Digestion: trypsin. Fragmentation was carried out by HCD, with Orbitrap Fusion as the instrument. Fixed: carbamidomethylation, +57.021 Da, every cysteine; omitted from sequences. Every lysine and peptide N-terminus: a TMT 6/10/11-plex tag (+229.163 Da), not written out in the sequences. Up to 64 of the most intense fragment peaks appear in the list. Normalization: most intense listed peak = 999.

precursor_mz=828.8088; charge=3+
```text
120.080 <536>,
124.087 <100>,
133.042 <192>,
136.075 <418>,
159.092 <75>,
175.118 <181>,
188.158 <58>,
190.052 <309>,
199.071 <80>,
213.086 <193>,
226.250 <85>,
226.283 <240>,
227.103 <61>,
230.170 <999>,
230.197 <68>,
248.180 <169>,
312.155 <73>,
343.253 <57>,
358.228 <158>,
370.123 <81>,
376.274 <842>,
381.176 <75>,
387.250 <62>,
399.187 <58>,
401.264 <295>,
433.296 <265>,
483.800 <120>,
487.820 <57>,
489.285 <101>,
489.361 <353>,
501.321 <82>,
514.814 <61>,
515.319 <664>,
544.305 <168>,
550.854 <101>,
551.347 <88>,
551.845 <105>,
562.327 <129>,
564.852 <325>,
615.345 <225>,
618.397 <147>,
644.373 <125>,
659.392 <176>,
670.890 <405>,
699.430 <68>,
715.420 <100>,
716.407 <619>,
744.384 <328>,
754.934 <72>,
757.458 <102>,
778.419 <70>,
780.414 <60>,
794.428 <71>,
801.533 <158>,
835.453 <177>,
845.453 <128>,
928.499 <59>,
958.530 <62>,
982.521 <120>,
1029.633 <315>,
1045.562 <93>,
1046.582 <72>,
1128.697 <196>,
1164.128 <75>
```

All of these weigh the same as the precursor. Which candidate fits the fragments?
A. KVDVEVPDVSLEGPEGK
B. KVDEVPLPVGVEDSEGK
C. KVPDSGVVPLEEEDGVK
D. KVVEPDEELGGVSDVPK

Candidate A.

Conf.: 0.99
Fragment annotation: 376.274: y1, 433.296: y2, 659.392: y4, 716.407: y5, 845.453: y6, 958.530: y7, 1045.562: y8, 401.264: b3^2+, 1029.633: b5, 515.319: b5^2+, 1128.697: b6, 564.852: b6^2+, 670.890: b8^2+, 754.934: b10-18^2+, 312.155: int. VPD, 399.187: int. PDVS, 230.170: cleaved tag